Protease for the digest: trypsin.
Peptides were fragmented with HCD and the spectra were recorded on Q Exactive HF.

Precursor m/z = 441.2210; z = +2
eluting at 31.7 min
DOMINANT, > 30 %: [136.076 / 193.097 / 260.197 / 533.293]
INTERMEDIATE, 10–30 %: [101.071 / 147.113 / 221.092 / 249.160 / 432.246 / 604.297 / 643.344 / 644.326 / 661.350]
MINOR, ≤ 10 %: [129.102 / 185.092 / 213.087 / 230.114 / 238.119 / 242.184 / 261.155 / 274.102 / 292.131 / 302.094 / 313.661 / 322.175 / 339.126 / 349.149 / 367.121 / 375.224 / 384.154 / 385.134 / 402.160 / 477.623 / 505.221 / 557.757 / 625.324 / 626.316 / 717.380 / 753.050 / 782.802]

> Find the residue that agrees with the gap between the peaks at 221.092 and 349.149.
The peaks are 128.057 apart, matching glutamine (Q) with residue mass 128.059.

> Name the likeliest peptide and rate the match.
GYQTGDLK - 0.99

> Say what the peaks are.
- immonium Q, 101.071
- y1-H2O, 129.102
- immonium Y, 136.076
- y1, 147.113
- a2, 193.097
- b2, 221.092
- QT internal, 230.114
- y2-H2O, 242.184
- y2, 260.197
- TGD internal, 274.102
- YQ internal, 292.131
- y6-H2O(2+), 322.175
- b3, 349.149
- y3, 375.224
- QTGD internal, 402.160
- y4, 432.246
- y5, 533.293
- y6-H2O, 643.344
- y6-NH3, 644.326
- y6, 661.350